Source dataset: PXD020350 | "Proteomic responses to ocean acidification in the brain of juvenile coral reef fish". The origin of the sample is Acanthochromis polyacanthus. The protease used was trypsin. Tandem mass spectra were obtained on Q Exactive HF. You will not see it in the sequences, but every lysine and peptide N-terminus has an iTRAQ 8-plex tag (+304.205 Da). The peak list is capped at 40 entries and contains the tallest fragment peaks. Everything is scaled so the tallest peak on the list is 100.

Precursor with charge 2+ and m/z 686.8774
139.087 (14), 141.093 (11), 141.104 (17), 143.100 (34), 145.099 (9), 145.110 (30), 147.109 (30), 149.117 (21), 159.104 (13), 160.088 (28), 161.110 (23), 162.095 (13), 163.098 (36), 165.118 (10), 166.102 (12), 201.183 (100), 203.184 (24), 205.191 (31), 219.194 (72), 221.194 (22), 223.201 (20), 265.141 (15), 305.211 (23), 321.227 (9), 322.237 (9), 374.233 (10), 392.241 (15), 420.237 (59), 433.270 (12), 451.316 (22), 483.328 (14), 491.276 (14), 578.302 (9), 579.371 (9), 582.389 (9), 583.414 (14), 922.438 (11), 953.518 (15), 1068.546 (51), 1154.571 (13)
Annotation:
305.211: intact tag
392.241: a1
420.237: b1
451.316: y1
491.276: b2
578.302: b3
579.371: y3
922.438: b7
953.518: y7
Suggested sequence: DASSEGAK 0.99
Modifications: only the fixed ones
Elemental formula: C43[13C]14H97N15[15N]2O21
Calculated mass: 1371.7455 Da
Mass error: -3.8 ppm
Intensity explained: 20%
Backbone bonds with an ion: 5 of 7
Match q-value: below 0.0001
Protein match: Protein disulfide-isomerase (A0A3Q1E912)
Species: Acanthochromis polyacanthus
Neutral mass: 1371.740 Da